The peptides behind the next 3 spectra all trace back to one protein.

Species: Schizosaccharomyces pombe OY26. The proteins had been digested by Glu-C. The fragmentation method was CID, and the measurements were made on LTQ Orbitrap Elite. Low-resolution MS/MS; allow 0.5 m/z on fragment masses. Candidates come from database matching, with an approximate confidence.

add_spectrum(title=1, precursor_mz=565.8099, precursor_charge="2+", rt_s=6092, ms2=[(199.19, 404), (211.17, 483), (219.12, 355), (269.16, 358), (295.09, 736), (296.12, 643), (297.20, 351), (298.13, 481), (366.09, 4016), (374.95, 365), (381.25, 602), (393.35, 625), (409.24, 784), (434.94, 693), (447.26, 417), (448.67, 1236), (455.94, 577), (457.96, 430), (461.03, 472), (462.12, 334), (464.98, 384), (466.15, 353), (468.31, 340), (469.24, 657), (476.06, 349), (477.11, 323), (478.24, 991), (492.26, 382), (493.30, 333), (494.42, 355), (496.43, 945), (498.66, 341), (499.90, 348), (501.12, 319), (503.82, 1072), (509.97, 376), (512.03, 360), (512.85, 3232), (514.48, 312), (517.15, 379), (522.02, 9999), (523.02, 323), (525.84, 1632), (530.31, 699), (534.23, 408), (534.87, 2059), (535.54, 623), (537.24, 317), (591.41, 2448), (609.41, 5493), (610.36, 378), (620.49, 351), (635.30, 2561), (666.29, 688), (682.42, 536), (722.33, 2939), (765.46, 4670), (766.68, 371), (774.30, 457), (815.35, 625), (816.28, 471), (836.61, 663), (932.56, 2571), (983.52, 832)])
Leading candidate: VVPLSLGVAM[Oxidation]E - confident
Labelled peaks: b2 = 199.19; y2 = 295.09; y3 = 366.09; a4 = 381.25; b4 = 409.24; y4-H2O = 447.26; a5 = 468.31; b5-H2O = 478.24; b5 = 496.43; y5 = 522.02; y5 13C = 523.02; b6-H2O = 591.41; b6 = 609.41; b6 13C = 610.36; y6 = 635.30; y7 = 722.33; b8 = 765.46; b9 = 836.61; y9 = 932.56; b10 = 983.52

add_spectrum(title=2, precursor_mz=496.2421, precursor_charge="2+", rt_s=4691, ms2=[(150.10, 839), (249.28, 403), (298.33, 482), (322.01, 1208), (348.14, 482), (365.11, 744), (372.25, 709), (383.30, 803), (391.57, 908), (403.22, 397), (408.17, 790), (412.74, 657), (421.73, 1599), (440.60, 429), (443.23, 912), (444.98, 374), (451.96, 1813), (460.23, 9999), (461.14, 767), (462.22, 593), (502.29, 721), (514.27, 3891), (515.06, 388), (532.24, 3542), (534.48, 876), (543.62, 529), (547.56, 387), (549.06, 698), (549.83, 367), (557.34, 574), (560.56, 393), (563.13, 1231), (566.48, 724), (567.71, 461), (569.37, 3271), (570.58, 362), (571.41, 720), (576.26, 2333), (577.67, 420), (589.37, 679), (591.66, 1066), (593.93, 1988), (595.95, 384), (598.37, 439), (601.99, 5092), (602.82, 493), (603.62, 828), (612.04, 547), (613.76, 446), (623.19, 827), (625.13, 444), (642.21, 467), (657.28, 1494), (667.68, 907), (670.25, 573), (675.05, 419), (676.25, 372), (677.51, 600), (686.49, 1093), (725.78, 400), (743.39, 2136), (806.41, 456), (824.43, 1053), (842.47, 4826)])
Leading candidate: TTISEPNVM - confident
Labelled peaks: y1 = 150.10; y2 = 249.28; b3-H2O = 298.33; b4 = 403.22; y4-NH3 = 443.23; y4 = 460.23; y4 13C = 461.14; b5-H2O = 514.27; b5 = 532.24; y5 = 589.37; b7 = 743.39; b8-H2O = 824.43; b8 = 842.47

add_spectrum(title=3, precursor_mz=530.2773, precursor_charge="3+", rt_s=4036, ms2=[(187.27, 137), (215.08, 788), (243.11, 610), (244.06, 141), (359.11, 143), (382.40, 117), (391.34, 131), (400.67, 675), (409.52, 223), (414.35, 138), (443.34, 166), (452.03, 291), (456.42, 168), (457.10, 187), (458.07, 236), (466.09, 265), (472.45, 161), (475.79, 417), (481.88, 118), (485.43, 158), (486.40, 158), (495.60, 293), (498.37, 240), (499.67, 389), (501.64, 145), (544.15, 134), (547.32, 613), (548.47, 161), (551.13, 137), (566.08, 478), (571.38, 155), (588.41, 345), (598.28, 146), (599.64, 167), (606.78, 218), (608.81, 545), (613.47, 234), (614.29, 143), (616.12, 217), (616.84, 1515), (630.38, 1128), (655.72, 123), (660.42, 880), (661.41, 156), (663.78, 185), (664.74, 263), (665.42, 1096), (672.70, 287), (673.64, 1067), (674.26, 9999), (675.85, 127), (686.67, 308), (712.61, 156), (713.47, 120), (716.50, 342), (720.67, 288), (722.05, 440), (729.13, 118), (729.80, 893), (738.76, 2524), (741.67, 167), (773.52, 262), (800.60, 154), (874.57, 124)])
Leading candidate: LEDTNTDALRKAEL - confident
Labelled peaks: y12^2 = 673.64; y13^2 = 738.76

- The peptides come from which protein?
  Ribosome-associated molecular chaperone sks2 (sks2, Q10284).

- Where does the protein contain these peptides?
  VVPLSLGVAME (399-409), TTISEPNVM (554-562), LEDTNTDALRKAEL (586-599).

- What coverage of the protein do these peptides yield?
  The peptides cover 34 of the 613 residues, i.e. 6%.